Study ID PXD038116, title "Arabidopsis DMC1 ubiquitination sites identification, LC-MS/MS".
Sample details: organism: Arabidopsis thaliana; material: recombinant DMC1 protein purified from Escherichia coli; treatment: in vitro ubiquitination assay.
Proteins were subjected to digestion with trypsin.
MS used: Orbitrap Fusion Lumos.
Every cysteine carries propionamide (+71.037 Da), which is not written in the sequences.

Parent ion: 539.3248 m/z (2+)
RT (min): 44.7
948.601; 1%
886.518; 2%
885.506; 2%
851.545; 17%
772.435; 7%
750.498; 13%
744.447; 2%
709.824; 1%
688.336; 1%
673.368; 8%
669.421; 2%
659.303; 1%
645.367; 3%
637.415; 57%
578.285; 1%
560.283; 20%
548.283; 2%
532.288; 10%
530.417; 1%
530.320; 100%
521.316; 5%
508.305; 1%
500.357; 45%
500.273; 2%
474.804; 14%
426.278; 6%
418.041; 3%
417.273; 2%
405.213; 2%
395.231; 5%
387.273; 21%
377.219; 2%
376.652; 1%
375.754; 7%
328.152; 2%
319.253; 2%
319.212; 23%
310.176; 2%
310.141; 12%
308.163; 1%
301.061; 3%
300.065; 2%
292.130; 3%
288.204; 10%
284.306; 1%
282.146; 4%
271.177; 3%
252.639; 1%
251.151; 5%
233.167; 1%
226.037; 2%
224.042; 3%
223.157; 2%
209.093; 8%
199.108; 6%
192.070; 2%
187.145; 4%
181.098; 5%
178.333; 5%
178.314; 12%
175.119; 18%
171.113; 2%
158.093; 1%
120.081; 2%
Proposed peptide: EPTLHLVLR
Chance of being right: 99%
Close rivals: none
Mods: none
Theoretical neutral mass: 1076.6342 Da
Share of listed intensity explained: 79%
Backbone bonds with an ion: 8 of 8
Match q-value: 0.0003
Ion assignments:
y1 +R 175.12
y2 +L 288.20
y3 +V 387.27
y4 +L 500.36
y5 +H 637.42
y5++ 319.21
y6 +L 750.50
y6++ 375.75
y7 +T 851.55
y7++ 426.28
y8 +P 948.60
y8++ 474.80
b3 +EPT 328.15
y1-NH3 158.09
y2-NH3 271.18
y7-H2O++ 417.27
b2-H2O 209.09
b3-H2O 310.14
b5-H2O 560.28
b6-H2O 673.37
b7-H2O 772.44
a2 199.11
precursor-H2O++ 530.32
int LH-CO 223.16
int LH 251.15